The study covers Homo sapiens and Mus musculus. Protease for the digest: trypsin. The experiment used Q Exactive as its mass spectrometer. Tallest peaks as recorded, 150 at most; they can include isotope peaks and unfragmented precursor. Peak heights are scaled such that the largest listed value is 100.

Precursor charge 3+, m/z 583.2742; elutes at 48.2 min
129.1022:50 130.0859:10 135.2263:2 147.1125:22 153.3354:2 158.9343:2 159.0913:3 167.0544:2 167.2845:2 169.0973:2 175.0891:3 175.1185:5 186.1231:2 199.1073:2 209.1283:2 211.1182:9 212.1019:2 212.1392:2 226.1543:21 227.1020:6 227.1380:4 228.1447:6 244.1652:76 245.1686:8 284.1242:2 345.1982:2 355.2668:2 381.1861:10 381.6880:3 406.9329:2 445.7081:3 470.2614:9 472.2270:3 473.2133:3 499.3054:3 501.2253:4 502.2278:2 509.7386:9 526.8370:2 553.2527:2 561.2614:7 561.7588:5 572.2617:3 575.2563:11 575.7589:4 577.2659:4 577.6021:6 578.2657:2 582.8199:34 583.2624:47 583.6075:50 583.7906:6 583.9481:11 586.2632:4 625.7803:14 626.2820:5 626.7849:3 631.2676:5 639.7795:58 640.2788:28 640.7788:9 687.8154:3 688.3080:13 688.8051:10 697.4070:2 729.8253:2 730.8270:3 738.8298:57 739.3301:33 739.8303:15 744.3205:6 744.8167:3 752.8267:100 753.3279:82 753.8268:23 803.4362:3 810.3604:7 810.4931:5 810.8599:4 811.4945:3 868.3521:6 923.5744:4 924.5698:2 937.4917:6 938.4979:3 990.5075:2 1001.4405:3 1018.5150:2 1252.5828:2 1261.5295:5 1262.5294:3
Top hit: FGERRDEQMEPEPK
Assignment confidence: 99%
Chemical formula: C73H114N22O26S; Calculated monoisotopic mass: 1746.7995 Da; Mass error: +0.7 ppm; Share of listed intensity explained: 60%; Bond coverage: 8 of 13; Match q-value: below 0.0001; Measured neutral mass: 1746.801 Da
Assigned peaks: 752.83 [b12^2] | 753.33 [b12^2 13C] | 244.17 [y2] | 639.78 [b10^2] | 129.10 [y1-H2O] | 640.28 [b10^2 13C] | 753.83 [b12^2 13C2] | 147.11 [y1] | 226.15 [y2-H2O] | 688.31 [b11^2] | 575.26 [b9^2] | 130.09 [y1-NH3] | 381.19 [b6^2] | 688.81 [b11^2 13C] | 640.78 [b10^2 13C2] | 509.74 [b8^2] | 470.26 [y4] | 245.17 [y2 13C] | 227.10 [int(EP)] | 744.32 [b12-NH3^2] | 577.60 [prec-NH3^3] | 631.27 [b10-NH3^2] | 1261.53 [b10-NH3] | 575.76 [b9^2 13C] | 577.27 [prec-H2O^3] | 227.14 [y2-NH3] | 501.23 [b8-NH3^2] | 445.71 [b7^2] | 472.23 [b4-H2O] | 473.21 [b4-NH3] | 1262.53 [b10-NH3 13C] | 1001.44 [b8-NH3] | 381.69 [b6^2 13C] | 744.82 [b12-NH3^2 13C] | 199.11 [int(EP-CO)]